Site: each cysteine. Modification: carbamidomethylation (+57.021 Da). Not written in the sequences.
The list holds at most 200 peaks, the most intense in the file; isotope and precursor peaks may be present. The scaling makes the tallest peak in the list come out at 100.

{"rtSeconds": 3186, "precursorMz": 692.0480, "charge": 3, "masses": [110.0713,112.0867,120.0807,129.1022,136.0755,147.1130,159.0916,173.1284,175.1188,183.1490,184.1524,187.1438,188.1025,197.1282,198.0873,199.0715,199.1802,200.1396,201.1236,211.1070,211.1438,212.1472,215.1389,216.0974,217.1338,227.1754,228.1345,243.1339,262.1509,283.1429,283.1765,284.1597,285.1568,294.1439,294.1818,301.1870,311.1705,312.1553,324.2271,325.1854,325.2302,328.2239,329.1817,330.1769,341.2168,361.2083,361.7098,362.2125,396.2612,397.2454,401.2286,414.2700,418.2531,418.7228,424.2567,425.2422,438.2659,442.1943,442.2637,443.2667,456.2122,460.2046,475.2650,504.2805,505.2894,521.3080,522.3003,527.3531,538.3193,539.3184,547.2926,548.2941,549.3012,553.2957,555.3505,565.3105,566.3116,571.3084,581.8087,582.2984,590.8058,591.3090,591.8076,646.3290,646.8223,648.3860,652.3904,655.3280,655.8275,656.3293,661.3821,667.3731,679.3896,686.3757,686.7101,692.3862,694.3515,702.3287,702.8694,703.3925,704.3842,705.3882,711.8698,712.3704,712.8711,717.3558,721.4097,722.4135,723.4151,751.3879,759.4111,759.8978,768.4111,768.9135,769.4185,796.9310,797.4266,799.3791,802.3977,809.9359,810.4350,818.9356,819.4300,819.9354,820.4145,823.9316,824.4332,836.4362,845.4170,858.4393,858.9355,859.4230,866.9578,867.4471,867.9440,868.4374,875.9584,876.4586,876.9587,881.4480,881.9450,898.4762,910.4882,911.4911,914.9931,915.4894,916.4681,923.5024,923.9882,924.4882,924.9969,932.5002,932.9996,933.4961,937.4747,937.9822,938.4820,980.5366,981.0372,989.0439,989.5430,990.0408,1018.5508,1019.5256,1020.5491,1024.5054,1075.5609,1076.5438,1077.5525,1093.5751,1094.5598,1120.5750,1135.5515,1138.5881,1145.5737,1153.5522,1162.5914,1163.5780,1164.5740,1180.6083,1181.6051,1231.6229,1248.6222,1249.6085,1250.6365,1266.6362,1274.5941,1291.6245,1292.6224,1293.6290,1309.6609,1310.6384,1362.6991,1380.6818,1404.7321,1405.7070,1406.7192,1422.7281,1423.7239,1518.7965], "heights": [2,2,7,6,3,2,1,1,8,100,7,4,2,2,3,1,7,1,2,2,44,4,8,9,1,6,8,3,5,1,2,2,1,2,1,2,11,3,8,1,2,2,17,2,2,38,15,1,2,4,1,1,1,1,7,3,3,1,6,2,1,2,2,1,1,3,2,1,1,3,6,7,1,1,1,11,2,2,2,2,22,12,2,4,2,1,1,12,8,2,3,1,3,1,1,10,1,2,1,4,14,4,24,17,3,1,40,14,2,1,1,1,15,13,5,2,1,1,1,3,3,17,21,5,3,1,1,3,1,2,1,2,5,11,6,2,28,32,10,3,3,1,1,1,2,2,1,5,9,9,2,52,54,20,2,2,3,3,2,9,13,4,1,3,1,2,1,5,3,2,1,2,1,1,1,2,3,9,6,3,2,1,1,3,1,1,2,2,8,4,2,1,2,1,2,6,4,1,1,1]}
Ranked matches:
- PILNTLLESGSLDGVFRSR, probability 0.99
Precursor error: +0.2 ppm
Backbone bonds with an ion: 15 of 18
Stretches of unproven order: G10-S11, G14-F16
Matched peaks: a2 (183.15) | y17^2+i (933.00) | y17^2 (932.50) | b2 (211.14) | y6 (721.41) | y6^2 (361.21) | y16^2+i (876.46) | y16^2 (875.96) | y13^2 (711.87) | y11^2 (590.81) | y15^2+i (819.43) | y17^2+2i (933.50) | y13^2+i (712.37) | internal LNT (329.18) | y15^2 (818.94) | y6^2+i (361.71) | y14^2 (768.41) | y6-NH3 (704.38) | y6+i (722.41) | y14^2+i (768.91) | y18^2+i (989.54) | y11^2+i (591.31) | y12^2 (655.33) | y16-NH3^2 (867.45) | internal LNT-H2O (311.17) | y16^2+2i (876.96) | y18^2 (989.04) | y17-NH3^2 (923.99) | y11-NH3 (1163.58) | y17-NH3^2+i (924.49) | internal NT (216.10) | y12-NH3 (1292.62) | internal LN (228.13) | y12^2+i (655.83) | y1 (175.12) | b3 (324.23) | internal TL (215.14) | internal IL-CO (199.18) | F immonium (120.08) | y4-NH3 (548.29) | a2+i (184.15) | y16-NH3^2+i (867.94) | internal ILNT (442.26) | y10^2 (547.29) | y13-NH3 (1405.71) | internal IL (227.18) | y11-NH3+i (1164.57) | y17-H2O^2 (923.50) | y14^2+2i (769.42) | y10-NH3 (1076.54) | y16-H2O^2 (866.96) | y2 (262.15) | y15^2+2i (819.94) | internal TL-CO (187.14) | y18^2+2i (990.04) | y13-NH3+i (1406.72) | y12-H2O^2 (646.33) | y6-NH3+i (705.39) | y12-NH3+i (1293.63) | b2+i (212.15) | y6-H2O (703.39) | y11 (1180.61) | y13^2+2i (712.87) | b4 (438.27) | y15-H2O^2+i (810.44) | y15-H2O^2 (809.94) | internal LE (243.13) | y7 (836.44) | b5-H2O (521.31) | y9-NH3 (1019.53) | internal NT-H2O (198.09) | y10-NH3+i (1077.55) | y11-H2O (1162.59) | b5 (539.32) | y18-NH3^2 (980.54) | y12^2+2i (656.33) | internal TL-H2O (197.13) | y17-NH3^2+2i (925.00) | R-NH3 immonium (112.09) | y10 (1093.58) | y8^2 (475.27) | internal ILN (341.22) | y11+i (1181.61) | y11^2+2i (591.81) | y6+2i (723.42) | internal TLL (328.22) | y18-NH3^2+i (981.04) | internal NT-CO (188.10) | internal ILNT+i (443.27) | b3+i (325.23) | y11-NH3^2 (582.30) | internal SL (201.12) | y13-H2O (1404.73) | y14-NH3 (1518.80) | internal SL-CO (173.13) | y10-H2O (1075.56) | y3-NH3 (401.23) | y13+i (1423.72) | y13 (1422.73) | parent-NH3^3 (686.38) | y4-NH3+i (549.30) | internal LN-CO (200.14) | parent-NH3^3+i (686.71) | y7^2 (418.72) | y9-H2O (1018.55) | y6^2+2i (362.21) | y13-H2O^2 (702.87) | y14-H2O^2 (759.41) | y3 (418.25) | b17-NH3^2 (898.48) | y14-NH3^2 (759.90)

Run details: Experimental condition: run type: standard. The data were collected using HCD fragmentation. The peptides are synthetic standards.